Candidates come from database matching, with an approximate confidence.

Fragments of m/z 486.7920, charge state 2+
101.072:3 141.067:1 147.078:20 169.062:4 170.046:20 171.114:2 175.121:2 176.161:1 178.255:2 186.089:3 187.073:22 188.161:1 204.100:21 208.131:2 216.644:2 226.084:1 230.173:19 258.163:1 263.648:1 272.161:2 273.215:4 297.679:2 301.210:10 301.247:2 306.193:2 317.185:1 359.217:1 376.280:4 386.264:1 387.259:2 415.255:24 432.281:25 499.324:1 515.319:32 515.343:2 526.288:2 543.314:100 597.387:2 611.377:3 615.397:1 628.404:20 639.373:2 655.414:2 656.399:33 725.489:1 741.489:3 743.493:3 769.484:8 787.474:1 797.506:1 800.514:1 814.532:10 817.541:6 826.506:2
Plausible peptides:
* [TMT6plex]-ANQILGQ: 0.99
Modified residues: a TMT 6/10/11-plex tag on the N-terminus
Precursor mass error: +9.4 ppm
Matched intensity: 75%
Bonds covered: 6 of 6
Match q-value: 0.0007
Species: Desulfitobacterium hafniense
Observed mass: 971.569 Da
Termini: one end was not made by the enzyme
Residues whose order the peaks leave open: none
Marked peaks:
* 101.07 = imm Q
* 147.08 = y1
* 171.11 = int(LG)
* 186.09 = y2-H2O
* 187.07 = y2-NH3
* 204.10 = y2
* 230.17 = tag ion
* 273.22 = a1
* 301.21 = b1
* 317.19 = y3
* 387.26 = a2
* 415.26 = b2
* 515.32 = a3
* 526.29 = b3-NH3
* 543.31 = b3
* 628.40 = a4
* 639.37 = b4-NH3
* 656.40 = b4
* 741.49 = a5
* 769.48 = b5
* 826.51 = b6

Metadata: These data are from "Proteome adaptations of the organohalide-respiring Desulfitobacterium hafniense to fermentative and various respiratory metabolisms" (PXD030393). Taxon: Desulfitobacterium hafniense DCB-2. Experimental condition: strain: DCB-2; material: cells; extract: OFF-Gel peptide fraction; fraction: 06. Proteins were subjected to digestion with trypsin. Spectra were acquired by HCD fragmentation; the instrument was Orbitrap Fusion Lumos.